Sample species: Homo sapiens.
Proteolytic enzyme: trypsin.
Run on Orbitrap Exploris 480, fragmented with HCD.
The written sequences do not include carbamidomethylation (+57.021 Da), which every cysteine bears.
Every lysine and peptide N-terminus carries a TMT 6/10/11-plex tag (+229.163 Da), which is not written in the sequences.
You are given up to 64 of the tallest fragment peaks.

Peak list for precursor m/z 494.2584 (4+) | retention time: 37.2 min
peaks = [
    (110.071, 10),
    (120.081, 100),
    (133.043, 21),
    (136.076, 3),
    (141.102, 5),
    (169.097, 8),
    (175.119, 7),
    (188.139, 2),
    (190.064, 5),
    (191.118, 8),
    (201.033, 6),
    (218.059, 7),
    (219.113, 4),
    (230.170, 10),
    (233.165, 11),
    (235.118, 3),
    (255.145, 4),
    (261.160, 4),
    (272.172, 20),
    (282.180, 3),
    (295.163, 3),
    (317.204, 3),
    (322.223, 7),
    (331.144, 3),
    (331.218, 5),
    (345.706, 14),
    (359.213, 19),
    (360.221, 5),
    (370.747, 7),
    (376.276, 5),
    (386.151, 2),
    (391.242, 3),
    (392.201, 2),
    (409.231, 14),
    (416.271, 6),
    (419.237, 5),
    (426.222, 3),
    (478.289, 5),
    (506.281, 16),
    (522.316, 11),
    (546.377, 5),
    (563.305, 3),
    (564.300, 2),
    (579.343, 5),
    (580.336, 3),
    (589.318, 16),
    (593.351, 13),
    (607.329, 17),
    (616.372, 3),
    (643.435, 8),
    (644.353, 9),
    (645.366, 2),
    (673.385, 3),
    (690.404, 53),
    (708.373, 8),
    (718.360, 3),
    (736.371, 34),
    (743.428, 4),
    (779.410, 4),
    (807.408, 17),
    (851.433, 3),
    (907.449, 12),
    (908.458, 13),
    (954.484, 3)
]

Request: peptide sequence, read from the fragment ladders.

For the precursor at m/z 494.2584 in charge state 4+, the neutral mass is 1973.004 Da.

y ladder from the C-terminus, baseline water + proton = 19.018:
y1 175.119: +156.101 = R
y2 272.172: +97.053 = P
y3 409.231: +137.059 = H
y4 522.316: +113.085 = L/I
y5 593.351: +71.035 = A
y6 690.404: +97.053 = P
y8 907.449: +217.045 = a gap consistent with C(+57.02) + G
Spacing between the final y ion and MH+: 1066.56 = an unresolved gap

b-ion series, N-terminus onward, starting at 1.007 (a proton):
b1 359.213: +358.206 = E with the terminal +229.16
b2 506.281: +147.068 = F
b3 607.329: +101.048 = T
b4 736.371: +129.042 = E
b5 807.408: +71.037 = A
b6 954.484: +147.076 = F

Given the precursor mass, the b ion at 954.484 and the y ion at 907.449 break bonds that are 113.09 apart: L/I

Partial sequence: EFTEAFL{217.045}PALHPR. L is written for L/I.

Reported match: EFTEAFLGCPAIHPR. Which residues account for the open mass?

217.045: GC[+57.0215], 217.052 by calculation
Calculated mass 1973.003 Da; observed 1973.004 Da.

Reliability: confident
Peak labels:
* 175.119 = y1
* 272.172 = y2
* 409.231 = y3
* 522.316 = y4
* 593.351 = y5
* 690.404 = y6
* 345.706 = y6++
* 907.449 = y8
* 359.213 = b1
* 506.281 = b2
* 607.329 = b3
* 736.371 = b4
* 807.408 = b5
* 954.484 = b6
* 255.145 = y2-NH3
* 392.201 = y3-NH3
* 589.318 = b3-H2O
* 718.360 = b4-H2O
* 331.218 = a1
* 478.289 = a2
* 708.373 = a4
* 779.410 = a5
* 141.102 = int PA-CO
* 169.097 = int PA
* 190.064 = int GC-CO
* 191.118 = int AF-CO
* 218.059 = int GC
* 219.113 = int AF
* 233.165 = int FL-CO
* 235.118 = int HP
* 261.160 = int FL
* 282.180 = int PAI
* 331.144 = int LGC
* 386.151 = int GCPA
* 419.237 = int PAIH
* 110.071 = H immonium
* 120.081 = F immonium
* 133.043 = C(cam) immonium
* 230.170 = tag ion
* 908.458 = y8 M+1